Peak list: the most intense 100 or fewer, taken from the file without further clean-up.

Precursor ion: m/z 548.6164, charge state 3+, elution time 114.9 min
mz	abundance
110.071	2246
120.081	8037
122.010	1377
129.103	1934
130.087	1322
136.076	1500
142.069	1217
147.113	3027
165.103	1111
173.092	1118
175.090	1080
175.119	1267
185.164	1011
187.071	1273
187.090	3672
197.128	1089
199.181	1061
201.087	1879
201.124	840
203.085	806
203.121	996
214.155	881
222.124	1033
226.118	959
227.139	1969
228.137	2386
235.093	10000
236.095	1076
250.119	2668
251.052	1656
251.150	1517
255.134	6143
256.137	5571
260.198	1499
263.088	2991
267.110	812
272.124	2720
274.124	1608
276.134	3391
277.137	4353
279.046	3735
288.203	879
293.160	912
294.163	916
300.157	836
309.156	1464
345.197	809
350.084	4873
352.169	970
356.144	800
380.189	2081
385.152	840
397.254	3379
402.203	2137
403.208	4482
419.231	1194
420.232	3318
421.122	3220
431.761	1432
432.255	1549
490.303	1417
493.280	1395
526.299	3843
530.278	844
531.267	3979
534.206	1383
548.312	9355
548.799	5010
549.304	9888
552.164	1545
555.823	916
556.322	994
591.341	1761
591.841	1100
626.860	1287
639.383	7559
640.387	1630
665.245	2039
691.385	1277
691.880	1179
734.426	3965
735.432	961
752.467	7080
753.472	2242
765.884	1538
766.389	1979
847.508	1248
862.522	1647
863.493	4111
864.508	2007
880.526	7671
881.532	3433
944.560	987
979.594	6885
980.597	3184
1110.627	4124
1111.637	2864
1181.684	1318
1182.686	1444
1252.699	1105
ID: LC(mmts)EAAMVQILEHLK (very strong)
Modified residues: methylthio (MMTS) blocking on C2
Chemical formula: C71H122N18O20S3
Theoretical neutral mass: 1642.8245 Da
Precursor mass error: +1.7 ppm
Intensity explained: 54%
Cleavages seen: 13 of 13
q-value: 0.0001
Precursor neutral mass: 1642.827 Da
Stretches of unproven order: none
What each peak is: imm. H (110.071) | y(1)-H2O (129.103) | y(1)-NH3 (130.087) | y(1) (147.113) | EA-CO internal (173.092) | AM-CO internal (175.090) | EA internal (201.087) | AM internal (203.085) | a(2) (235.093) | a(2) isotope (236.095) | C(mmts)E-CO internal (251.052) | HL internal (251.150) | y(2) (260.198) | b(2) (263.088) | EH internal (267.110) | EAA internal (272.124) | AAM internal (274.124) | C(mmts)E internal (279.046) | C(mmts)EA internal (350.084) | y(3) (397.254) | C(mmts)EAA internal (421.122) | y(7)-H2O++ (431.761) | y(7)-NH3++ (432.255) | y(8)++ (490.303) | ILEH internal (493.280) | y(4) (526.299) | b(5) (534.206) | y(9)++ (555.823) | y(9)++ isotope (556.322) | y(10)++ (591.341) | y(10)++ isotope (591.841) | y(11)++ (626.860) | y(5) (639.383) | y(5) isotope (640.387) | b(6) (665.245) | y(12)++ (691.385) | y(12)++ isotope (691.880) | y(6) (752.467) | y(6) isotope (753.472) | y(13)++ (765.884) | y(13)++ isotope (766.389) | y(7)-H2O (862.522) | y(7)-NH3 (863.493) | y(7) (880.526) | y(7) isotope (881.532) | y(8) (979.594) | y(8) isotope (980.597) | y(9) (1110.627) | y(9) isotope (1111.637) | y(10) (1181.684) | y(10) isotope (1182.686) | y(11) (1252.699)

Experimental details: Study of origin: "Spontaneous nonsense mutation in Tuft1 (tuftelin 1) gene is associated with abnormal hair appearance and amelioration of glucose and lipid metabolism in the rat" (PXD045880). The sample material stems from Rattus norvegicus. Experimental condition: strain: BXH6 recombinant inbred; material: liver; genotype: Tuft1 nonsense mutant. Peptides were generated by digestion with trypsin. MS2 spectra: HCD, acquired on Orbitrap Exploris 480.